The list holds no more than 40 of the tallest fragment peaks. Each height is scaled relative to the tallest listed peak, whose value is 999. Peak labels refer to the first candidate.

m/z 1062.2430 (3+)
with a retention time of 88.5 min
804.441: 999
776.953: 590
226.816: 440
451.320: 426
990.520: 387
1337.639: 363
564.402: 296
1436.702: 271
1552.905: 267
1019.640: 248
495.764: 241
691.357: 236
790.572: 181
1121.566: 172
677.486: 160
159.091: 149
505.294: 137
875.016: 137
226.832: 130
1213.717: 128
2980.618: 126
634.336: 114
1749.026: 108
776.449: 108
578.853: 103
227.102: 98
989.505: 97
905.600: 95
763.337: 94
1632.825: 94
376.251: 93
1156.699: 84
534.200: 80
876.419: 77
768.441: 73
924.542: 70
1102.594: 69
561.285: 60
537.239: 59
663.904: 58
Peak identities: 451.320 y1 | 564.402 y2 | 677.486 y3 | 790.572 y4 | 905.600 y5 | 1019.640 y6 | 1156.699 y7 | 578.853 y7++ | 1213.717 y8 | 663.904 y9++ | 1552.905 y11 | 776.953 y11++ | 1749.026 y13 | 875.016 y13++ | 924.542 y14++ | 376.251 b1 | 505.294 b2 | 634.336 b3 | 691.357 b4 | 804.441 b5 | 990.520 b6 | 1121.566 b7 | 1337.639 b9 | 1436.702 b10 | 1632.825 b12 | 768.441 y11-NH3++ | 776.449 a5 | 227.102 internal PE | 534.200 internal WMTD | 159.091 immonium W
Ranked matches:
1. [+304.2071]-AEEGIWMTDVPVPELGHNDLLIK[+304.2071] (confidence 99%)
Chemical formula: C132[13C]14H232N30[15N]4O42S
Theoretical neutral mass: 3183.7135 Da
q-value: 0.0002

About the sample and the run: Protease used: trypsin. Measurements were performed with Orbitrap Fusion Lumos as the instrument.